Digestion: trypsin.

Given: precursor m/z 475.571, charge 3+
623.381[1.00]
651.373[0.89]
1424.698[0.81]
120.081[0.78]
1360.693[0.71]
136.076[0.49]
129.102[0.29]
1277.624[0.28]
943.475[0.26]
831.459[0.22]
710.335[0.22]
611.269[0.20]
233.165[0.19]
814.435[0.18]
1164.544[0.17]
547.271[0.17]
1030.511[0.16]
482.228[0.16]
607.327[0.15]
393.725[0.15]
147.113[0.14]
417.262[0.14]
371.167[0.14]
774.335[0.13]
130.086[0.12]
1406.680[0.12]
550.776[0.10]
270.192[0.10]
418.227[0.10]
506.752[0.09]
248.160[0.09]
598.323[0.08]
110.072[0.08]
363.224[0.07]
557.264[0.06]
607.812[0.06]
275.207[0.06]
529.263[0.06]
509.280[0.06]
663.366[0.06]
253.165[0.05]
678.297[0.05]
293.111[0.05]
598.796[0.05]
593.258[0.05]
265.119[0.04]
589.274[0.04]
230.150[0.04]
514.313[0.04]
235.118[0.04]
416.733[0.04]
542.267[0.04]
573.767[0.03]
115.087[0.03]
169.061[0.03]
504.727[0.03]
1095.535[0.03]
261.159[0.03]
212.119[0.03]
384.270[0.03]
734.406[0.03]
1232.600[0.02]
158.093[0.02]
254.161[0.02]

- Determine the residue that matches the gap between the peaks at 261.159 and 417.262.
  The interval measures 156.103 and matches arginine (R), residue mass 156.101.

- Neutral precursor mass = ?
  1423.691 Da, found by subtracting 1.00728 from the m/z and multiplying the difference by 3.

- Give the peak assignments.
  y(1)+ (147.113) | y(2)+ (248.160) | y(4)+ (482.228) | y(5)+ (611.269) | y(6)+ (774.335) | y(8)++ (504.727) | y(9)+ (1164.544) | y(10)+ (1277.624) | b(2)+ (261.159) | b(3)+ (417.262) | b(4)+ (514.313) | b(5)+ (651.373) | b(6)+ (814.435) | b(7)+ (943.475) | b(8)+ (1030.511) | b(9)++ (589.274) | y(1)-H2O+ (129.102) | y(1)-NH3+ (130.086) | y(2)-H2O+ (230.150) | y(4)-CH4SO+ (418.227) | y(5)-CH4SO+ (547.271) | y(5)-H2O+ (593.258) | y(6)-CH4SO+ (710.335) | y(9)-H2O++ (573.767) | b(8)-H2O++ (506.752) | a(2)+ (233.165) | a(5)+ (623.381) | prec+ (1424.698) | internal-PH (235.118) | internal-RP (254.161) | internal-YE-CO (265.119) | internal-LR (270.192) | internal-YE (293.111) | immonium H (110.072) | immonium F (120.081) | immonium Y (136.076)

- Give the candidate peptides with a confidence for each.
  1. FLRPHYESM[Oxidation]TK [0.99]

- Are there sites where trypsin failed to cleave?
  Missed sites: 0.

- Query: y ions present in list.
  y1, y2, y4, y5, y6, y8, y9 and y10.

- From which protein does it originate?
  26S proteasome regulatory subunit RPN1 (SMACR_04798, A0A8S9A7L0), residues 101 to 111.